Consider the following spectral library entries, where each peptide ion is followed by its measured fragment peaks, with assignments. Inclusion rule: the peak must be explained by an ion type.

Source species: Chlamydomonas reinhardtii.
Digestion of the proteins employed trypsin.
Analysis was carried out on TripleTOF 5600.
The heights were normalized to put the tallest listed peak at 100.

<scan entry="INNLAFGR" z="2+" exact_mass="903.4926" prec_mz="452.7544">
<peak_mz>120.0816 211.1089 228.1369 325.1588 342.1771 379.2094 389.2225 433.2212 450.2498 563.3379 677.3818 791.4285</peak_mz>
<relInt>11 11 44 11 44 22 11 11 100 22 78 44</relInt>
<assignment>"immonium F" "b2-NH3" "b2" "b3-NH3" "b3" "y3" "internal LAFG" "y4-NH3" "y4" "y5" "y6" "y7"</assignment>
</scan>
How sure: confident, 99%